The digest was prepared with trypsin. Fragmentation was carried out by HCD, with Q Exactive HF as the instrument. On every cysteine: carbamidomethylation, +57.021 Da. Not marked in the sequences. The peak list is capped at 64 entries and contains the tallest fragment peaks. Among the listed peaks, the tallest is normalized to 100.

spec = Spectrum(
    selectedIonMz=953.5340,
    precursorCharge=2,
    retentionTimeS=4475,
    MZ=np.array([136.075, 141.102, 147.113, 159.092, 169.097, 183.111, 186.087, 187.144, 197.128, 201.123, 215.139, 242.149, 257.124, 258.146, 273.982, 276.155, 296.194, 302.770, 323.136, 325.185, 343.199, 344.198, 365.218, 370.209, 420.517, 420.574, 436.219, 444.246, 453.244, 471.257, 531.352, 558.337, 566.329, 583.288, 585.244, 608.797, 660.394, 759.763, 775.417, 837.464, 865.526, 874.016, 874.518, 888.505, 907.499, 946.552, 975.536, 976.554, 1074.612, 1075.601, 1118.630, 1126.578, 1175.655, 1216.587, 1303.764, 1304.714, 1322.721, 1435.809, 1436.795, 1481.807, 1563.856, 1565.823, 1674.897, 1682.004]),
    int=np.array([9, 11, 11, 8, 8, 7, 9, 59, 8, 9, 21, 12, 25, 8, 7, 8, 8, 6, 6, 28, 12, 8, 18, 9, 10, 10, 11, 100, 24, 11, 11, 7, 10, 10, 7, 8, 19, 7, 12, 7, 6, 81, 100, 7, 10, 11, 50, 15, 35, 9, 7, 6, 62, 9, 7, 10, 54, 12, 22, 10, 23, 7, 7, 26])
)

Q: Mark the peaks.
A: [(147.113, "y1"), (183.111, "internal TV-H2O"), (186.087, "internal QG"), (187.144, "a2"), (197.128, "b2-H2O"), (201.123, "internal TV"), (215.139, "b2"), (242.149, "internal IQ"), (257.124, "internal QGA"), (325.185, "b3-H2O"), (343.199, "b3"), (370.209, "internal IQGA"), (453.244, "b5-H2O"), (471.257, "b5"), (531.352, "y5"), (566.329, "b6-H2O"), (660.394, "y6"), (775.417, "y7"), (837.464, "y16-H2O(2+)"), (888.505, "y8"), (975.536, "y9"), (1074.612, "y10"), (1175.655, "y11"), (1304.714, "y12-H2O"), (1322.721, "y12"), (1435.809, "y13"), (1563.856, "y15"), (1674.897, "y16-NH3")]

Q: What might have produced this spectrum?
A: {"TIQGALFTVSLDEGTILK": "high"}

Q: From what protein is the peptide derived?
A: Carnitine O-Acetyl-Transferase, isoform A (CRAT, Q9VI16), residues 310 to 327; it is shared, with other genes numbering 1.

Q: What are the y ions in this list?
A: y1, y5, y6, y7, y8, y9, y10, y11, y12, y13 and y15.